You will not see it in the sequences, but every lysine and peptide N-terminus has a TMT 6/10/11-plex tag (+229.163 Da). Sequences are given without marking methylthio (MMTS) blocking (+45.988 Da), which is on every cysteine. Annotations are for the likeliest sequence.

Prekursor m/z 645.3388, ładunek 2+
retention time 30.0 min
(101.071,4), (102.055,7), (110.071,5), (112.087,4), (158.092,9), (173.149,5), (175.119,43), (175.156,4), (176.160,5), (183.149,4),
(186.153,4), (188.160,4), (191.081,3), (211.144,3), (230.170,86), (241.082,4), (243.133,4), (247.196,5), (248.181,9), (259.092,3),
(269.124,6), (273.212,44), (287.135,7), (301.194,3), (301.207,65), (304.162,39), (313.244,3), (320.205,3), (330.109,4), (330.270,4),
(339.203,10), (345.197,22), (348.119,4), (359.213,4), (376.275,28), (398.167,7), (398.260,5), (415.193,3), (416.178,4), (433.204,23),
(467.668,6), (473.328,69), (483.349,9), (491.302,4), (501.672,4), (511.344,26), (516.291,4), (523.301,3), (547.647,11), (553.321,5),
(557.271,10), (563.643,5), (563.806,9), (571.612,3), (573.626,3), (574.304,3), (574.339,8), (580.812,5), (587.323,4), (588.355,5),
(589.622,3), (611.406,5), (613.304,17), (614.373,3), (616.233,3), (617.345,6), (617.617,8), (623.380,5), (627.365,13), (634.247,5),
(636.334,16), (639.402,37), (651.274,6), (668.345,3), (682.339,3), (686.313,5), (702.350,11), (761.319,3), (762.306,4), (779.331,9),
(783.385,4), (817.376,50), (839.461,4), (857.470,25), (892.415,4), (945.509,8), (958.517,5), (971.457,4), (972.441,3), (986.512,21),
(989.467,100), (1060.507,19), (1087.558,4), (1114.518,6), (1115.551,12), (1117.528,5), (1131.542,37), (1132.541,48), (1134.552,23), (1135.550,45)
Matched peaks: y(1) +R 175.119; y(2) +E 304.162; y(3) +E 433.204; y(4) +W[+31.9898] 651.274; y(5) +Q 779.331; y(6) +I 892.415; y(7) +P 989.467; b(1) +A 301.207; b(2) +P 398.260; b(3) +I 511.344; b(4) +Q 639.402; b(5) +W[+31.9898] 857.470; b(6) +E 986.512; b(7) +E 1115.551; y(1)-NH3 158.092; y(2)-NH3 287.135; y(3)-H2O 415.193; y(3)-NH3 416.178; y(4)-NH3 634.247; y(5)-H2O 761.319; y(5)-NH3 762.306; y(7)-H2O 971.457; y(7)-NH3 972.441; b(5)-H2O 839.461; a(1) 273.212; a(3) 483.349; a(4) 611.406; a(6) 958.517; a(7) 1087.558; parent-H2O(2+) 636.334; int. PI-CO 183.149; int. PI 211.144; int. EE-H2O 241.082; int. EE 259.092; int. W[+31.9898]E-H2O 330.109; int. PIQ 339.203; int. W[+31.9898]E 348.119; int. PIQW[+31.9898] 557.271; int. PIQW[+31.9898]E 686.313; Imm-Q 101.071; Imm-E 102.055; Imm-R-NH3 112.087; cleaved tag 230.170
Sequence: APIQW[+31.9898]EER
ID confidence: probable
Modified residues: dioxidation on W5; Precursor mass error: +1.2 ppm; Explained intensity: 54%; Backbone bonds with an ion: 7 of 7; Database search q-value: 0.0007; Protein: Isocitrate dehydrogenase [NAD] subunit alpha, mitochondrial (Idh3a, Q9D6R2); Organism: Mus musculus; Observed mass: 1288.663 Da; Residues the ladder does not order: none

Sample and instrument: The biological material was derived from Mus musculus. Sample details: strain: C57BL/6J; material: quadriceps muscle; extract: TiO2 phosphopeptide enrichment (acetyl-lysine flow-through); sex: female; mixed groups: young, aged, aged + Corylin, pooled reference. Protein cleavage by trypsin. The spectra were recorded on Orbitrap Fusion Lumos.